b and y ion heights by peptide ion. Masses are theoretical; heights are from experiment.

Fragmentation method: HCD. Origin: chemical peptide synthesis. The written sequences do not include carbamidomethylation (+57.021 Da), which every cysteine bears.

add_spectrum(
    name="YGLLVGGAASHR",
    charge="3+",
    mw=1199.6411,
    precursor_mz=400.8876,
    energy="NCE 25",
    mass_to_charge=np.array([156.593, 175.119, 200.109, 221.092, 235.627, 271.146, 299.656, 312.178, 328.167, 334.176, 377.701, 399.210, 434.243, 447.260, 470.247, 490.785, 519.296, 541.284, 546.329, 598.306, 603.350, 655.327, 660.372, 731.409, 754.395, 802.446, 867.480]),
    i=np.array([13, 87, 44, 402, 123, 104, 165, 82, 546, 311, 684, 327, 369, 82, 338, 125, 317, 92, 16, 191, 8, 1000, 31, 16, 276, 1, 30]),
    ann=["y2++", "y1", "y3++", "b2", "y4++", "y5++", "y6++", "y2", "y7++", "b3", "y8++", "y3", "y9++", "b4", "y4", "y10++", "y11++", "y5", "b5", "y6", "b6", "y7", "b7", "b8", "y8", "b9", "y9"]
)

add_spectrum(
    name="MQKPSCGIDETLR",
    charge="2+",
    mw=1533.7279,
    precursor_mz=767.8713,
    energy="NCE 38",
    mass_to_charge=np.array([175.119, 260.106, 288.203, 389.251, 518.293, 574.274, 633.320, 638.322, 746.404, 803.426, 963.456, 1050.488, 1147.541, 1275.636]),
    i=np.array([143, 181, 26, 69, 237, 67, 51, 65, 19, 97, 88, 160, 1000, 109]),
    ann=["y1", "b2", "y2", "y3", "y4", "y10++", "y5", "y11++", "y6", "y7", "y8", "y9", "y10", "y11"]
)

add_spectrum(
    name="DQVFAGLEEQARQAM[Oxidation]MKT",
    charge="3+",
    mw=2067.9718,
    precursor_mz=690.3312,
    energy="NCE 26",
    mass_to_charge=np.array([120.066, 244.093, 248.160, 343.161, 490.230, 540.768, 561.267, 669.811, 726.353, 754.863, 790.382, 863.916, 881.433, 913.450]),
    i=np.array([90, 846, 26, 412, 61, 19, 46, 46, 28, 447, 454, 1000, 63, 595]),
    ann=["y1", "b2", "y2", "b3", "b4", "y9++", "b5", "y11++", "y12++", "y13++", "y14++", "y15++", "y7", "y16++"]
)

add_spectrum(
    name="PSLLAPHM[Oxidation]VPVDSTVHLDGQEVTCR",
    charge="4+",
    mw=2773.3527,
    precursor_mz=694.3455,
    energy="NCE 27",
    mass_to_charge=np.array([175.119, 185.092, 298.176, 358.708, 411.260, 432.226, 481.760, 535.266, 566.628, 604.956, 607.783, 732.677, 747.372, 751.357, 765.028, 788.707, 808.870, 826.402, 849.388, 864.097, 893.107, 906.931, 956.465, 964.415, 1029.983, 1077.499, 1147.039]),
    i=np.array([25, 144, 100, 131, 36, 384, 417, 31, 182, 202, 163, 119, 29, 136, 337, 158, 44, 233, 146, 582, 630, 1000, 286, 192, 135, 160, 52]),
    ann=["y1", "b2", "b3", "b7++", "b4", "b8++", "b9++", "y4", "b16+++", "y16+++", "y10++", "y19+++", "b21+++", "y13++", "y20+++", "y21+++", "y14++", "y22+++", "y7", "y23+++", "y24+++", "y16++", "y17++", "y8", "y18++", "y9", "y20++"]
)

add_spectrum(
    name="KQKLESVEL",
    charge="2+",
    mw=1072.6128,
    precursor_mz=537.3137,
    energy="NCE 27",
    mass_to_charge=np.array([132.102, 257.161, 261.145, 314.195, 357.711, 360.213, 385.256, 407.245, 447.245, 471.766, 498.340, 576.288, 627.382, 689.372, 714.414, 813.483, 817.467, 942.525, 945.525]),
    i=np.array([276, 69, 299, 25, 36, 33, 89, 202, 32, 896, 104, 25, 266, 30, 156, 1000, 159, 411, 225]),
    ann=["y1", "b2", "y2", "b5++", "b6++", "y3", "b3", "b7++", "y4", "b8++", "b4", "y5", "b5", "y6", "b6", "b7", "y7", "b8", "y8"]
)

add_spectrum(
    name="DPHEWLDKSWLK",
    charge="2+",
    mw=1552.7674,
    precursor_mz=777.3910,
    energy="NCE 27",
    mass_to_charge=np.array([147.113, 213.087, 260.197, 350.146, 446.276, 479.188, 533.308, 602.822, 647.796, 661.403, 665.268, 671.351, 704.338, 719.878, 776.430, 778.352, 889.514, 893.379, 1021.474, 1075.594, 1108.506, 1204.636, 1294.585, 1341.695, 1407.669]),
    i=np.array([36, 4, 34, 31, 17, 28, 24, 10, 3, 57, 10, 615, 16, 1000, 31, 36, 36, 16, 6, 92, 6, 81, 4, 12, 12]),
    ann=["y1", "b2", "y2", "b3", "y3", "b4", "y4", "y9++", "b10++", "y5", "b5", "y10++", "b11++", "y11++", "y6", "b6", "y7", "b7", "b8", "y8", "b9", "y9", "b10", "y10", "b11"]
)

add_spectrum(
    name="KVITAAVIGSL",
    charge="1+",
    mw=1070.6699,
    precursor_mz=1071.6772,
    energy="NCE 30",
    mass_to_charge=np.array([341.255, 442.302, 513.340, 584.377, 683.445, 796.529, 853.551, 940.583]),
    i=np.array([114, 48, 191, 569, 1000, 641, 125, 124]),
    ann=["b3", "b4", "b5", "b6", "b7", "b8", "b9", "b10"]
)

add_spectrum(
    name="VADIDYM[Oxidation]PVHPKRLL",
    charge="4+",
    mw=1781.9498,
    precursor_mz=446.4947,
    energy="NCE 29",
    mass_to_charge=np.array([132.102, 171.113, 201.147, 245.186, 286.140, 313.721, 320.543, 382.250, 399.224, 401.287, 423.909, 431.785, 480.311, 514.251, 529.382, 553.829, 626.435, 635.360, 677.314, 692.874, 749.416, 763.494, 806.929, 862.562, 959.615]),
    i=np.array([53, 100, 10, 15, 132, 140, 44, 356, 32, 18, 21, 31, 1000, 132, 29, 138, 499, 84, 88, 131, 10, 120, 8, 16, 47]),
    ann=["y1", "b2", "y3++", "y2", "b3", "y5++", "y8+++", "y6++", "b4", "y3", "y10+++", "y7++", "y8++", "b5", "y4", "y9++", "y5", "y10++", "b6", "y11++", "y12++", "y6", "y13++", "y7", "y8"]
)